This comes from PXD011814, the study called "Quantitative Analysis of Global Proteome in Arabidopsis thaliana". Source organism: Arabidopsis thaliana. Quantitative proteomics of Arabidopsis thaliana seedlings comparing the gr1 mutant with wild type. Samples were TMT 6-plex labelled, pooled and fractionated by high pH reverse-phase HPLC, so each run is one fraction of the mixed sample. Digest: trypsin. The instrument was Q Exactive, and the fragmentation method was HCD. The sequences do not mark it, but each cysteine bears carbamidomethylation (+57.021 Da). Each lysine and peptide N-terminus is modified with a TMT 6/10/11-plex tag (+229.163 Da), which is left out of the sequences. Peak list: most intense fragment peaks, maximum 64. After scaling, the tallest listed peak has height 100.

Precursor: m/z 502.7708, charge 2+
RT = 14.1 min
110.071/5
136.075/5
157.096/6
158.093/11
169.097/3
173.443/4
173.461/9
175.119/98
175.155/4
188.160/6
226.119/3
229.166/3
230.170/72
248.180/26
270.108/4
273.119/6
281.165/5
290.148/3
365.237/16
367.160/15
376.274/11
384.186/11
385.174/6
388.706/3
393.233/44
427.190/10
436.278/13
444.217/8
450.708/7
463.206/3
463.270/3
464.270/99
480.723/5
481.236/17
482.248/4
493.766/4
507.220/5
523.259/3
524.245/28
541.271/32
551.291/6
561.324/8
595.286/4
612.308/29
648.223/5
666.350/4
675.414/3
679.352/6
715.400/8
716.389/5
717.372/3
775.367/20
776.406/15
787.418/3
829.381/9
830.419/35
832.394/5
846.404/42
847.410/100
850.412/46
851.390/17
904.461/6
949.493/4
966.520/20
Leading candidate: YAPPGDR [98%]
Modified residues: only the fixed ones
Formula: C42[13C]4H70N11[15N]O13
Order taken from the database: P4-G5
Identified fragments: 175.119: y1, 290.148: y2, 444.217: y4, 541.271: y5, 612.308: y6, 393.233: b1, 464.270: b2, 561.324: b3, 715.400: b5, 830.419: b6, 158.093: y1-NH3, 273.119: y2-NH3, 427.190: y4-NH3, 523.259: y5-H2O, 524.245: y5-NH3, 595.286: y6-NH3, 365.237: a1, 436.278: a2, 493.766: parent-H2O 2+, 169.097: int. AP, 270.108: int. PGD, 367.160: int. PPGD, 136.075: imm(Y), 230.170: cleaved tag